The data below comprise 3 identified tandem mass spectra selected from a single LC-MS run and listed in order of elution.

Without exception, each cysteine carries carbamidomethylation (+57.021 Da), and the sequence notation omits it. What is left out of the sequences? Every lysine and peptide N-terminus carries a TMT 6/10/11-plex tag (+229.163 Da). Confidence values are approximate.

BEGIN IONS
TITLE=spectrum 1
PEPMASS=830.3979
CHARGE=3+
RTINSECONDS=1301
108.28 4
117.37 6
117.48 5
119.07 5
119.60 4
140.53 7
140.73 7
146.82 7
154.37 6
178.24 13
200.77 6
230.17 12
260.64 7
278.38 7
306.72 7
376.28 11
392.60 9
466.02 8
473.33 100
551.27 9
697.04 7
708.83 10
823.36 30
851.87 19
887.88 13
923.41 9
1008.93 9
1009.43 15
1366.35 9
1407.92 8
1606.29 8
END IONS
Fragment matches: whole tag at 230.17, y1 at 376.28, y2 at 473.33, b7^2+ at 551.27, b10^2+ at 708.83, b13^2+ at 823.36, b14^2+ at 851.87, b18^2+ at 1008.93, b18^2+ iso1 at 1009.43
Candidates, best first:
#1 AREEEEQGEEGGDGAAGDPK: 90%

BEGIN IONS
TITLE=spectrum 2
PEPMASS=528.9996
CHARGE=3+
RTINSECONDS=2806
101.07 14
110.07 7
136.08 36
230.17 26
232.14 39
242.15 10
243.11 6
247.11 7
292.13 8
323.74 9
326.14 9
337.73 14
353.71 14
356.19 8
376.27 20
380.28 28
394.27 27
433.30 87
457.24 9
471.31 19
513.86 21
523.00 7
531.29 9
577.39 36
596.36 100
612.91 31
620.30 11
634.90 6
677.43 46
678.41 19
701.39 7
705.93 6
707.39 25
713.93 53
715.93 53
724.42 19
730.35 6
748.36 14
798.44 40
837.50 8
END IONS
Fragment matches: whole tag at 230.17, y2 at 232.14, b2^2+ at 337.73, b3^2+ at 394.27, b5^2+ at 471.31, parent-18^3+ at 523.00, y5 at 531.29, b7^2+ at 577.39, b8^2+ at 612.91, y10^2+ at 634.90, b9^2+ at 677.43, y7 at 701.39, b10^2+ at 705.93, y8 at 798.44
Candidates, best first:
#1 SKLPGIVAEGR: 99%

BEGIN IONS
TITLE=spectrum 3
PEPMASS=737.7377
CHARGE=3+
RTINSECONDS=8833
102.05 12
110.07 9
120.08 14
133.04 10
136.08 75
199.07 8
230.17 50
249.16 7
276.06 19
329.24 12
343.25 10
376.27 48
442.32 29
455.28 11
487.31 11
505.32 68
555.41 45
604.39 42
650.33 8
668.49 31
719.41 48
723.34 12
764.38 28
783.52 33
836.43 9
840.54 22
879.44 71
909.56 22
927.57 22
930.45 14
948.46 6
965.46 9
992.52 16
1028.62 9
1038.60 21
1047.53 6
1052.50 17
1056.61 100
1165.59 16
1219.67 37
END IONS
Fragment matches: immonium E at 102.05, immonium C(cam) at 133.04, immonium Y at 136.08, whole tag at 230.17, int. CD at 276.06, b1 at 329.24, y1 at 376.27, b2 at 442.32, int. ILLD at 455.28, y2-18 at 487.31, y2 at 505.32, b3 at 555.41, y3 at 604.39, b4 at 668.49, y4 at 719.41, b5 at 783.52, b6 at 840.54, y5 at 879.44, b7-18 at 909.56, b7 at 927.57, y6 at 992.52, a8 at 1028.62, b8-18 at 1038.60, b8 at 1056.61, b9 at 1219.67
Candidates, best first:
#1 VILLDGSEYICDVEK: 99%

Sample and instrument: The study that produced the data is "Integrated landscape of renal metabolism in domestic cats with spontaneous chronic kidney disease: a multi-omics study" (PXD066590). The sample material stems from Felis catus. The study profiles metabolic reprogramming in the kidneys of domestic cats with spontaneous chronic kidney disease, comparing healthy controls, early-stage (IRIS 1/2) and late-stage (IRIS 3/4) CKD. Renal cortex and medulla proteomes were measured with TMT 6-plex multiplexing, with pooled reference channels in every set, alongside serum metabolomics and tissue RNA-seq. Experimental condition: material: kidney cortex. The peptides result from digestion with trypsin. The experiment used Orbitrap Fusion Lumos as its mass spectrometer.